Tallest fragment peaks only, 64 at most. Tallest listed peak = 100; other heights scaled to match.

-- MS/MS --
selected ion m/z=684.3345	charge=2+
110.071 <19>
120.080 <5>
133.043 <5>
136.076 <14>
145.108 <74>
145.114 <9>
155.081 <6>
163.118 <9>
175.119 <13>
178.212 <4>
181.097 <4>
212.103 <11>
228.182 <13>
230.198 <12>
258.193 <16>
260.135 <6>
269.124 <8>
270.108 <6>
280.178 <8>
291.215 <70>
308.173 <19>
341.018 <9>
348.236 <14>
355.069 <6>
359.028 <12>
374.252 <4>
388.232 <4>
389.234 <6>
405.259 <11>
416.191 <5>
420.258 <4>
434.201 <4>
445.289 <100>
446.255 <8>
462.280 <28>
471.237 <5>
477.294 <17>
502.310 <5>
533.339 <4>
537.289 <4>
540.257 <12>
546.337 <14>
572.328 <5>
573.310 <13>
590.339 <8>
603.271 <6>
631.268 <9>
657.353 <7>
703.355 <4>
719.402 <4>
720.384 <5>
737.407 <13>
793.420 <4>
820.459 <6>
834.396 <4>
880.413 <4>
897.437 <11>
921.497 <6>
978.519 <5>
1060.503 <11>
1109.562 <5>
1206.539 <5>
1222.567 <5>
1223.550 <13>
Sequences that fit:
1. (+144.10)-YYC(+57.02)FQGNK(+144.10) [0.99]
Elemental formula: C57[13C]6H90N14[15N]2O16S | Monoisotopic mass: 1366.6583 Da | Explained intensity: 43% | Neutral mass: 1366.654 Da
Ion assignments: 120.080 [immonium F] | 133.043 [immonium C(cam)] | 136.076 [immonium Y] | 145.108 [intact tag] | 280.178 [a1+] | 291.215 [y1+] | 308.173 [b1+] | 388.232 [y2-NH3+] | 405.259 [y2+] | 462.280 [y3+] | 471.237 [b2+] | 572.328 [y4-H2O+] | 573.310 [y4-NH3+] | 590.339 [y4+] | 603.271 [a3+] | 631.268 [b3+] | 720.384 [y5-NH3+] | 737.407 [y5+] | 880.413 [y6-NH3+] | 897.437 [y6+] | 1060.503 [y7+]

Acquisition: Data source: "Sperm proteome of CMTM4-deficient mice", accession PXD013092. The specimen is from Mus musculus. Protein digestion was performed with trypsin. Source instrument: Q Exactive.